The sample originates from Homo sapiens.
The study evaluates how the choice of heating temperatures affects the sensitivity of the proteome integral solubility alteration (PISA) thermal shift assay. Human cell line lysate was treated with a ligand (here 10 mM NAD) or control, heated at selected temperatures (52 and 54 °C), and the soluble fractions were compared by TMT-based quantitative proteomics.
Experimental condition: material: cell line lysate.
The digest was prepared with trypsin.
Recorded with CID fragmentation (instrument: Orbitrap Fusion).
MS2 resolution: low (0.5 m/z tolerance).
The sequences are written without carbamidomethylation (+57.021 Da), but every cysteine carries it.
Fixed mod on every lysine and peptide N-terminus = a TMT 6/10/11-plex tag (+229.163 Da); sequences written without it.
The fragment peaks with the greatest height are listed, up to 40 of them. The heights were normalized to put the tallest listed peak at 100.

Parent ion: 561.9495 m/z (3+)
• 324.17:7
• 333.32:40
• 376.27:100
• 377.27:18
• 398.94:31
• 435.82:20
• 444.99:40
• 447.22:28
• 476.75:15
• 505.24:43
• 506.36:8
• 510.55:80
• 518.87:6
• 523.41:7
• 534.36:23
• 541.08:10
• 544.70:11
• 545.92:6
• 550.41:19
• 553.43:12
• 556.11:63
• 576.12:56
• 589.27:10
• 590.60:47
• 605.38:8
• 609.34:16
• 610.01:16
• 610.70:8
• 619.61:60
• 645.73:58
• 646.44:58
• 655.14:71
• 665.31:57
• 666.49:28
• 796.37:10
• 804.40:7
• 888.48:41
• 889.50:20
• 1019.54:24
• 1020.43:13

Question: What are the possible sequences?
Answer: DEVDSLMCEK (prob. 0.99)

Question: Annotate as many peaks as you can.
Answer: y3-H2O++ at 324.17 | y3++ at 333.32 | y1 at 376.27 | y1 isotope at 377.27 | y4++ at 398.94 | b6-H2O++ at 435.82 | b6++ at 444.99 | y2 at 505.24 | y2 isotope at 506.36 | b7++ at 510.55 | b8++ at 590.60 | b9-H2O++ at 645.73 | b9++ at 655.14 | y3 at 665.31 | y3 isotope at 666.49 | y4 at 796.37 | b6 at 888.48 | b6 isotope at 889.50 | b7 at 1019.54 | b7 isotope at 1020.43

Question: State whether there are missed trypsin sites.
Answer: Count: 0.

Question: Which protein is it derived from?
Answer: Serine/threonine-protein kinase N2 (PKN2, Q16513), residues 697 to 706.